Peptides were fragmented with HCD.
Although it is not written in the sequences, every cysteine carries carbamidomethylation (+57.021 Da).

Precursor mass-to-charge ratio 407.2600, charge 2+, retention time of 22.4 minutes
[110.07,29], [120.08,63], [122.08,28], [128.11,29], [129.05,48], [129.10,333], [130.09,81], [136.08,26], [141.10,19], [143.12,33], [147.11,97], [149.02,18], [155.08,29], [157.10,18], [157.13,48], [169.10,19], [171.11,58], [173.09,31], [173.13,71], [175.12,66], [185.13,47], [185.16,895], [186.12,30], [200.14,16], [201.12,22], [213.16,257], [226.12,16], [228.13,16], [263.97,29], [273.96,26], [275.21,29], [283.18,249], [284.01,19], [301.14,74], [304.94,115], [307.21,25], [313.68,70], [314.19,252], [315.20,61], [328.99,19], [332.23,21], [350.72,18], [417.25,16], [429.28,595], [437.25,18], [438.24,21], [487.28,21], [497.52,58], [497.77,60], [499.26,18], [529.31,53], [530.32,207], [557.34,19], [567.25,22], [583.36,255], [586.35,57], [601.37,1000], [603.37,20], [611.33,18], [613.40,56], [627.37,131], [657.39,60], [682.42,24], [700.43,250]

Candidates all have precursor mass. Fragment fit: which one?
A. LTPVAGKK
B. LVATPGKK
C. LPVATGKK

Choose B, LVATPGKK.

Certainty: fairly confident
Peak identities:
y1-H2O: 129.10
y1-NH3: 130.09
VA-CO internal: 143.12
y1: 147.11
PG internal: 155.08
VA internal: 171.11
AT internal: 173.09
a2: 185.16
GK internal: 186.12
b2: 213.16
y2: 275.21
PGK internal: 283.18
y3-NH3: 315.20
y3: 332.23
y7^2: 350.72
y4: 429.28
y6-H2O: 583.36
y6: 601.37
y7-H2O: 682.42
y7: 700.43